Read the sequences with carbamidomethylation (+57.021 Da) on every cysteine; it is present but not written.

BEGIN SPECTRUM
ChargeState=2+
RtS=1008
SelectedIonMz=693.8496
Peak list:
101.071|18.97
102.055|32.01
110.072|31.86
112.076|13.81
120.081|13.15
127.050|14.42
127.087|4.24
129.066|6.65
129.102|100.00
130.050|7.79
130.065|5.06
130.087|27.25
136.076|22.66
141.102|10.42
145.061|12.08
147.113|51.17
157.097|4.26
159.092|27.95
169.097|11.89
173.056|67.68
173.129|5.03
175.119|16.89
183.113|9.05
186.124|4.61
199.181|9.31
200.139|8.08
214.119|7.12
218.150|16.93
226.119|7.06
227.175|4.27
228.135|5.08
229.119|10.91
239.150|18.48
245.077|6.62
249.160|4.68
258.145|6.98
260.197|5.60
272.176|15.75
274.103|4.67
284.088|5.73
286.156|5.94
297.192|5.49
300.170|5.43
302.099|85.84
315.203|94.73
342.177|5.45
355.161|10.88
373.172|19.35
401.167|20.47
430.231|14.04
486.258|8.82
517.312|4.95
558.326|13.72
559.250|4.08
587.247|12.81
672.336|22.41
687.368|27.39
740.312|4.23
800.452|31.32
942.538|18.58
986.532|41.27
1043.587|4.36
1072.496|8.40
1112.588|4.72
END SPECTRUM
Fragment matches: 147.113 is y_1, 218.150 is y_2, 315.203 is y_3, 430.231 is y_4, 558.326 is y_5, 687.368 is y_6, 800.452 is y_7, 986.532 is y_8, 173.056 is b_2, 302.099 is b_3, 401.167 is b_4, 587.247 is b_5, 1072.496 is b_9, 129.102 is y_1-H2O, 130.087 is y_1-NH3, 200.139 is y_2-H2O, 297.192 is y_3-H2O, 284.088 is b_3-H2O, 145.061 is a_2, 274.103 is a_3, 373.172 is a_4, 559.250 is a_5, 141.102 is int. PA-CO, 169.097 is int. PA, 229.119 is int. EV, 245.077 is int. DE, 258.145 is int. EK, 272.176 is int. WI-CO, 286.156 is int. VW, 300.170 is int. WI, 486.258 is int. IEKD, 102.055 is E immonium, 159.092 is W immonium
Putative peptide: GDEVWIEKDPAK [99%]
Mods: none; Formula: C62H95N15O21; Explained intensity: 72%; Bonds covered: 10 of 11; Neutral mass: 1385.685 Da; Order taken from the database: G1-D2

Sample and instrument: Peptides were produced with trypsin as the protease. Tandem mass spectra were obtained on Q Exactive.